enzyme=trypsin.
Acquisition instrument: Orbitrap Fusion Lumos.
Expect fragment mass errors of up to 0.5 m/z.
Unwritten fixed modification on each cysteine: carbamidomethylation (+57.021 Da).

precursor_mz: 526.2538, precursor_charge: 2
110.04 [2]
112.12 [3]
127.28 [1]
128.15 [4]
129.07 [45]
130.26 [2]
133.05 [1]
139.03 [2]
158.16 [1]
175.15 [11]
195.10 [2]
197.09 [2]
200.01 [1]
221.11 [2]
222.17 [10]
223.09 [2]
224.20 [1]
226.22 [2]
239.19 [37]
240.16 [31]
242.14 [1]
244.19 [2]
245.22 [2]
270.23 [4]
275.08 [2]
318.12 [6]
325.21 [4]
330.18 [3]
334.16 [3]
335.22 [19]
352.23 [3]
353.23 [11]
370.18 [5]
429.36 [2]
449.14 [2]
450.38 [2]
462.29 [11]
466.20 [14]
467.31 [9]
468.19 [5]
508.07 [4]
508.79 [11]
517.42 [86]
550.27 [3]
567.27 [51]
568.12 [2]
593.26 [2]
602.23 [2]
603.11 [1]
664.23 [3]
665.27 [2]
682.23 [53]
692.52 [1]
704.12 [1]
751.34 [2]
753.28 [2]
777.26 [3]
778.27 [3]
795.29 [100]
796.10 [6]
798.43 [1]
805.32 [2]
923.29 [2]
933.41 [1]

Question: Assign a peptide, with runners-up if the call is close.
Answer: QKLDTMCR
Estimated probability: 99%
Competing matches: n/a

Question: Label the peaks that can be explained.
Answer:
y1 175.15
b2-H2O 239.19
y2-NH3 318.12
y2 335.22
b3-H2O 352.23
b3-NH3 353.23
b3 370.18
y3-NH3 449.14
y7++ 462.29
y3 466.20
precursor-H2O++ 517.42
y4-NH3 550.27
y4 567.27
y4 13C 568.12
y5-H2O 664.23
y5 682.23
y6-H2O 777.26
y6 795.29
y6 13C 796.10

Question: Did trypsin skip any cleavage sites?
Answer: Missed sites: 1, after K2.

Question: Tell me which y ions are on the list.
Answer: y1, y2, y3, y4, y5, y6 and y7.

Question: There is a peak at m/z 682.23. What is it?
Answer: m/z 682.23 is labelled y5, which refers to the last 5 residues (DTMCR), charge 1+.

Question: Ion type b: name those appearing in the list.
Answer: b3.